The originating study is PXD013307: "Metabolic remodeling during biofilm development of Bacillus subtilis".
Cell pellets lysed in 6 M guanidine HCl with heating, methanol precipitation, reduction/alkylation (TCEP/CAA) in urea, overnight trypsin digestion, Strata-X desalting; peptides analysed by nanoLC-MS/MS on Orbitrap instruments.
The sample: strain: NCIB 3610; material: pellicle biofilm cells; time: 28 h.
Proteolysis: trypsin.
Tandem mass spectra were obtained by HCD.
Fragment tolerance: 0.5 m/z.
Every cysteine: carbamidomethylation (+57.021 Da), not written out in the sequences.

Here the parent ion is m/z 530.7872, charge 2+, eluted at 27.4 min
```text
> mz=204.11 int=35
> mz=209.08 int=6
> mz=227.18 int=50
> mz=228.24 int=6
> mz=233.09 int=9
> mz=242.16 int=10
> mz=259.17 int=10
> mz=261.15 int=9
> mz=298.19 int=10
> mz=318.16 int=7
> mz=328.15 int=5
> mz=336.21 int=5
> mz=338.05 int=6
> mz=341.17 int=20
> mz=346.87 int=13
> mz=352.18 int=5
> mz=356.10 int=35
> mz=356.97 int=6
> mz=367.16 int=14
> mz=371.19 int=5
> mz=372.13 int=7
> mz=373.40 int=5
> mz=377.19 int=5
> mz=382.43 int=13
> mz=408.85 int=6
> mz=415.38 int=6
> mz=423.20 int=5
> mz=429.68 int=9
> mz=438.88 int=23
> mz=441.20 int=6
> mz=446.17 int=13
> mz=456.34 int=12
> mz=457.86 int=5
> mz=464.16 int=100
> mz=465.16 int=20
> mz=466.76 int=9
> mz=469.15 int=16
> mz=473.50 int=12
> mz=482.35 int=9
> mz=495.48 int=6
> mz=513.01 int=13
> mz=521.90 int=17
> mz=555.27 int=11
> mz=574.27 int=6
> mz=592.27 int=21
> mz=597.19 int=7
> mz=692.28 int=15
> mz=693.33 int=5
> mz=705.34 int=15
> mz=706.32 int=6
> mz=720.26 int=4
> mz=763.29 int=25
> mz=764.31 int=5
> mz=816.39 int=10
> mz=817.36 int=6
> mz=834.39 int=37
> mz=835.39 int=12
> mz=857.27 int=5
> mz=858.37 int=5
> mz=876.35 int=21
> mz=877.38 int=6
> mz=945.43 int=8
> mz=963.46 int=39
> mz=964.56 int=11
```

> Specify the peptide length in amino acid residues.
It contains 9 residues.

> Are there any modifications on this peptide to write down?
No, none.

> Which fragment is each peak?
204.11 (y2), 367.16 (y3), 464.16 (y4), 592.27 (y5), 705.34 (y6), 834.39 (y7), 963.46 (y8), 482.35 (y8(2+)), 227.18 (b2), 356.10 (b3), 469.15 (b4), 597.19 (b5), 857.27 (b7), 446.17 (y4-18), 574.27 (y5-18), 816.39 (y7-18), 945.43 (y8-18), 209.08 (b2-18), 338.05 (b3-18), 328.15 (a3), 441.20 (a4), 521.90 (parent-18(2+)), 356.97 (b3 iso1), 465.16 (y4 iso1), 706.32 (y6 iso1), 835.39 (y7 iso1), 964.56 (y8 iso1)

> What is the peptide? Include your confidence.
PEELKPYGK - 0.99

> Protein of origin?
Probable NADH-dependent butanol dehydrogenase 1 (yugJ, O05239), residues 23 to 31.

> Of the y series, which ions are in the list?
y2, y3, y4, y5, y6, y7 and y8.

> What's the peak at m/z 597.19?
m/z 597.19 is b5: the first 5 residues (PEELK), charge 1+.